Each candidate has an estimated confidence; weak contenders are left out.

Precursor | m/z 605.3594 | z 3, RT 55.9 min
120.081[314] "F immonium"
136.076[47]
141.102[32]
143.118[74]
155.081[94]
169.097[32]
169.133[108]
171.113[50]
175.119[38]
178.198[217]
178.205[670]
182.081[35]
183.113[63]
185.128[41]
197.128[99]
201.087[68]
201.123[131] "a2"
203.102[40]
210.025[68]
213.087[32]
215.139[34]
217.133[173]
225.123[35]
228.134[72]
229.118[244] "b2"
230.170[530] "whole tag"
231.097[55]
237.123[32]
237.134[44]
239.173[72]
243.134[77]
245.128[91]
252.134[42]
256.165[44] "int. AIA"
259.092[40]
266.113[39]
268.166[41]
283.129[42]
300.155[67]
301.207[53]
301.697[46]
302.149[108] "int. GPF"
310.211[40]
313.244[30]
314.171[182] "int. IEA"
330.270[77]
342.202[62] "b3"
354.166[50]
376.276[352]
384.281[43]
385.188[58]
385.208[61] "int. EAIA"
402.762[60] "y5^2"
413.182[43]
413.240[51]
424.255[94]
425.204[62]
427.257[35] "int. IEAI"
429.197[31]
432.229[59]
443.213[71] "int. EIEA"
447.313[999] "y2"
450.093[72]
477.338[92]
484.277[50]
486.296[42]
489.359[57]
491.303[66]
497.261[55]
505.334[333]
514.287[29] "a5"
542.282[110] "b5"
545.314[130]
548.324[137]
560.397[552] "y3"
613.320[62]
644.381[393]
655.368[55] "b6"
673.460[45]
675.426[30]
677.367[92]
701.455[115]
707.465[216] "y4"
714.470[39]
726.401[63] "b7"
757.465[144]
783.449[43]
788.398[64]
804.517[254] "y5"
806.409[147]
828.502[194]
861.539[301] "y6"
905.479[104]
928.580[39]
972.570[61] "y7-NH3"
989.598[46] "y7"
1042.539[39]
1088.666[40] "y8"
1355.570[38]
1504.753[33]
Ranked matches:
  VEIEAIAVQGPFIK[TMT6plex]A (prob. 0.99)
PTMs: a TMT 6/10/11-plex tag on K14; Calculated mass: 1813.0552 Da; Precursor error: +0.6 ppm; Bonds covered: 11 of 14; Protein match: 2-iminobutanoate/2-iminopropanoate deaminase (Rida, P52760); Protein positions: 121-135; Observed mass: 1813.056 Da

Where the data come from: Origin (species): Mus musculus. Recorded for this sample: run type: fraction series; material: liver; genotype: Hlcs floxed; time: 24 h fasted; tmt mix: eGFP-injected control and iCre-injected Hlcs liver knockout; fraction: 2. Proteins were subjected to digestion with trypsin. Mass spectrometer: Orbitrap Fusion Lumos. Fragmentation method: HCD.